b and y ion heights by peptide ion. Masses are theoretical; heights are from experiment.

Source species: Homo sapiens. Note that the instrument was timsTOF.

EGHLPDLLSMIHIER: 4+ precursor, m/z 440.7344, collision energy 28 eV
277.656 84 y4(2+)
304.162 50 y2
324.130 44 b3
417.246 44 y3
437.214 41 b4
499.776 77 y8(2+)
554.305 100 y4
649.294 42 b6
667.389 68 y5
798.429 28 y6
885.461 36 y7
998.545 36 y8

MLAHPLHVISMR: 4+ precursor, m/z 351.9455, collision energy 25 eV
245.132 74 b2
306.159 37 y2
393.191 49 y3
506.276 100 y4
550.281 31 b5
605.344 22 y5
742.403 39 y6
855.487 30 y7
952.540 43 y8

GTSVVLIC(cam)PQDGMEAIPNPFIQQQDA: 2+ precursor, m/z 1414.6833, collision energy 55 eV
333.140 83 y3
444.245 55 b5
461.199 50 y4
557.329 31 b6
589.258 37 y5
670.413 39 b7
702.342 83 y6
830.444 49 b8
946.463 34 y8
1055.555 26 b10
1060.506 30 y9
1157.559 100 y10
1170.582 26 b11
1270.643 49 y11
1558.724 19 b15
1671.808 24 b16

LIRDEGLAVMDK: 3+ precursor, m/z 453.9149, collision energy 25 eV
246.628 36 y4(2+)
262.140 40 y2
393.180 43 y3
492.249 68 y4
498.303 25 b4
563.286 100 y5
567.285 52 y10(2+)
623.827 47 y11(2+)
627.346 26 b5
676.370 24 y6
684.367 90 b6
733.391 23 y7
797.452 26 b7
862.434 16 y8
868.489 30 b8
977.461 49 y9

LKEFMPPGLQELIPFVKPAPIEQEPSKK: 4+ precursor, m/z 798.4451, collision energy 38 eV
242.186 10 b2
362.240 15 y3
373.699 27 b6(2+)
459.293 12 y4
507.278 39 b9(2+)
518.297 17 b4
528.290 26 y9(2+)
571.307 18 b10(2+)
588.335 13 y5
612.335 22 y11(2+)
635.829 22 b11(2+)
649.338 29 b5
692.371 24 b12(2+)
716.394 17 y6
725.917 21 y13(2+)
746.391 9 b6
748.913 23 b13(2+)
797.439 8 b14(2+)
799.451 15 y14(2+)
845.436 18 y7
847.977 100 y15(2+)
900.465 14 b8
904.519 27 y16(2+)
958.520 19 y8
961.062 22 y17(2+)
1013.549 15 b9
1025.583 25 y18(2+)
1055.573 9 y9
1089.612 17 y19(2+)
1141.607 19 b10
1174.665 29 y21(2+)
1223.191 16 y22(2+)
1223.663 15 y11
1270.650 11 b11
1271.718 15 y23(2+)
1383.734 10 b12
1496.818 24 b13

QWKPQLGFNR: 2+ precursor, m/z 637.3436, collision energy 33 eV
315.145 84 b2
443.240 35 b3
493.252 43 y4
606.336 35 y5
734.394 57 y6
831.447 100 y7
959.542 90 y8
1145.621 26 y9